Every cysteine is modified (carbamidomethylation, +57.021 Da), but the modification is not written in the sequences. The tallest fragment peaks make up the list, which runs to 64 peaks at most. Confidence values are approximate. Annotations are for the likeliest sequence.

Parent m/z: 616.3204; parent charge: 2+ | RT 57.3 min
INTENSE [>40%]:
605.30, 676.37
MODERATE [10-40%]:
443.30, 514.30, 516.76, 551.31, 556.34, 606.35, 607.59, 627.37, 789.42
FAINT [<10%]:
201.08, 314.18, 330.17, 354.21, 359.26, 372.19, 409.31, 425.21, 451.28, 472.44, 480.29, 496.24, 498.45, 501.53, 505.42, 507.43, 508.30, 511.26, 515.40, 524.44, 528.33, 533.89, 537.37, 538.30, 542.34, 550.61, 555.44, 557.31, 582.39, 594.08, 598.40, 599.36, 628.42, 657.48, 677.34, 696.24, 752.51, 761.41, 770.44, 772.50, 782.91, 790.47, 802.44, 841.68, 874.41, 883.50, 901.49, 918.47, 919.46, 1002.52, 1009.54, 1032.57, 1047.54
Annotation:
mz,ion
605.30,y5
676.37,y6
627.37,b6
556.34,b5
606.35,y5 iso1
789.42,y7
443.30,b4
901.49,y8-NH3
677.34,y6 iso1
918.47,y8
538.30,b5-H2O
528.33,a5
425.21,b4-H2O
1047.54,y9
599.36,a6
772.50,y7-NH3
1009.54,b9
628.42,b6 iso1
314.18,b3
790.47,y7 iso1
557.31,b5 iso1
508.30,y4
919.46,y8 iso1
Best candidate: IAEELAPERGF
Confidence: very high, 99%
Modified residues: none | Calculated monoisotopic mass: 1230.6245 Da | Mass error: +1.5 ppm

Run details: Sample origin: Homo sapiens. Proteins were proteolysed with chymotrypsin. Fragmented using CID. Expect fragment mass errors of up to 0.5 m/z.